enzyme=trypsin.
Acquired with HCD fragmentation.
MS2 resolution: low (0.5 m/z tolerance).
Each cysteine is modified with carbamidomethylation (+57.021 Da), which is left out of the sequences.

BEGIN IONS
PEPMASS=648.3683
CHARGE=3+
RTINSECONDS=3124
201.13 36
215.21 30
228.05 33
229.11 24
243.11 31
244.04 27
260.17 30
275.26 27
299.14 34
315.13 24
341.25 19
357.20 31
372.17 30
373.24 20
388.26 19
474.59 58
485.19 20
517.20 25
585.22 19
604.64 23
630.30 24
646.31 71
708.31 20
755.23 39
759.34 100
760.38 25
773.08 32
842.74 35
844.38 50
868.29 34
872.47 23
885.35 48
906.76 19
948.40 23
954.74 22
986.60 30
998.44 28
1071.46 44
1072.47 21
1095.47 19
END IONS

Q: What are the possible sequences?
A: {"MKLDQIDLNIIEELKK": 0.99}

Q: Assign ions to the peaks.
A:
| m/z | ion |
|---|---|
| 759.34 | y(6) |
| 646.31 | y(5) |
| 844.38 | b(7) |
| 1071.46 | b(9) |
| 842.74 | y(14)++ |
| 243.11 | b(2)-NH3 |
| 260.17 | b(2) |
| 986.60 | y(8) |
| 275.26 | y(2) |
| 517.20 | y(4) |
| 760.38 | y(6) isotope |
| 872.47 | y(7) |
| 604.64 | y(15)+++ |
| 1072.47 | b(9) isotope |
| 906.76 | y(15)++ |
| 388.26 | y(3) |